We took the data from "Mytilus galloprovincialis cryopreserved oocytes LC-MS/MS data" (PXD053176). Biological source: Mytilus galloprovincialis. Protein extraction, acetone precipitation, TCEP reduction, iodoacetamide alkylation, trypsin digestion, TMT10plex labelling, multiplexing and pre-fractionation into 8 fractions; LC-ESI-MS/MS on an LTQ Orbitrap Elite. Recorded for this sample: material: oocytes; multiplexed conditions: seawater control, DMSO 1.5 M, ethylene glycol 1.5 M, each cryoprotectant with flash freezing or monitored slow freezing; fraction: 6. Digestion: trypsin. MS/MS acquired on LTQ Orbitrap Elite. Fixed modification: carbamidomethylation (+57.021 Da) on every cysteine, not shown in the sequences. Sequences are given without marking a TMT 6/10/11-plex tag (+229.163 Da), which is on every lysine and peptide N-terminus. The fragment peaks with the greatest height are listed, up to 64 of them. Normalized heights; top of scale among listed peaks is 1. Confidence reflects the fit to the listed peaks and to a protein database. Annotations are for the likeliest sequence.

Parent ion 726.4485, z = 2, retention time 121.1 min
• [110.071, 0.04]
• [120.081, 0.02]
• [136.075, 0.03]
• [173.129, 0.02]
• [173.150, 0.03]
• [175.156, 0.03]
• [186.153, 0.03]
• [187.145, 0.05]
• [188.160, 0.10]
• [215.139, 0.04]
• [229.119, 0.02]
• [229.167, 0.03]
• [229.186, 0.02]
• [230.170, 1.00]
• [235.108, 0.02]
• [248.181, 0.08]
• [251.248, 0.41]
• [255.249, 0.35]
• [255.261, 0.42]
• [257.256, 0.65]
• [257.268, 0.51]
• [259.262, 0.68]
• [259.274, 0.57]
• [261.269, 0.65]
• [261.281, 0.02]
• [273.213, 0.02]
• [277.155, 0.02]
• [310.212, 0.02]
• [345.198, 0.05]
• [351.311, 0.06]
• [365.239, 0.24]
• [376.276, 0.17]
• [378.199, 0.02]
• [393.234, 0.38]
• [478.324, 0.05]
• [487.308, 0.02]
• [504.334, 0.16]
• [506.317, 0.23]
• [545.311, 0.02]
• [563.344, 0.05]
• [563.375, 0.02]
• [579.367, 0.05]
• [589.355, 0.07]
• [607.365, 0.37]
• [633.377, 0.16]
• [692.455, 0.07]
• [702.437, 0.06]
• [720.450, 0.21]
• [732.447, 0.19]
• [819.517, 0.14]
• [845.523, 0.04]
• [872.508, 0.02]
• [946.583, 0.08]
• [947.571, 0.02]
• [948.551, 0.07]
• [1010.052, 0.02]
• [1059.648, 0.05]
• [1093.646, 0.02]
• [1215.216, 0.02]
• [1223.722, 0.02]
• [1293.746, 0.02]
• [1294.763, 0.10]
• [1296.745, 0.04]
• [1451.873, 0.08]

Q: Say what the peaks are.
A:
y1 +K: 376.276
y2 +Q: 504.334
y3 +E: 633.377
y4 +V: 732.447
y5 +I: 845.523
y6 +T: 946.583
b1 +Y: 393.234
b2 +L: 506.317
b3 +T: 607.365
b4 +I: 720.450
b5 +V: 819.517
y2-NH3: 487.308
b3-H2O: 589.355
b4-H2O: 702.437
a1: 365.239
a2: 478.324
a3: 579.367
a4: 692.455
imm. Y: 136.075
tag ion: 230.170

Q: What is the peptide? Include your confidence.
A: YLTIVEQK (99%)

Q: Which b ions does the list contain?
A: b1, b2, b3, b4 and b5.

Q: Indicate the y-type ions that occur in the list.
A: y1, y2, y3, y4, y5 and y6.

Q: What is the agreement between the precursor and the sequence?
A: Expected m/z 726.4473; deviation +1.6 ppm.